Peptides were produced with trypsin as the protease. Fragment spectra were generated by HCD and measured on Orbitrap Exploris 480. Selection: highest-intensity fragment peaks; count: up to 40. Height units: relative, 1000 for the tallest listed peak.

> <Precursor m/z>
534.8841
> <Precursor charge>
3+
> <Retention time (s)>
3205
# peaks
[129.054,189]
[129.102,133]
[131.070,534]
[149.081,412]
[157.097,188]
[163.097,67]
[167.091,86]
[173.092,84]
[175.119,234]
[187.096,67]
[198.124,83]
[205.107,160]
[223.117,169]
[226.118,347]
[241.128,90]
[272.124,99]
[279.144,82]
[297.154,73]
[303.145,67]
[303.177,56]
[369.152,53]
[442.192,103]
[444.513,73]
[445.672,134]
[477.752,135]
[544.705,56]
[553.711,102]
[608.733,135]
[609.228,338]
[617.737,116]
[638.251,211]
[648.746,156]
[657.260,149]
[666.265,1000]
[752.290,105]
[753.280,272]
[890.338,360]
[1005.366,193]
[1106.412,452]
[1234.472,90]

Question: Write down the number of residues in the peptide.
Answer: Its length is 13 residues.

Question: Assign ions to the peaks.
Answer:
ion	m/z
a2	129.102
b2	157.097
y1	175.119
internal PQ-CO	198.124
internal PQ	226.118
b3	272.124
y2	303.177
internal DPQT	442.192
y10^3+	444.513
y6^2+	445.672
y8-H2O^2+	544.705
y8^2+	553.711
y9-H2O^2+	608.733
y9-NH3^2+	609.228
y9^2+	617.737
y4	638.251
y10-H2O^2+	657.260
y10^2+	666.265
y12^2+	752.290
y5	753.280
y6	890.338
y7	1005.366
y8	1106.412
y9	1234.472

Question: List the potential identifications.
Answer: {"VGDPQTDHDC[Methylthio]WQR": "confident, 99%"}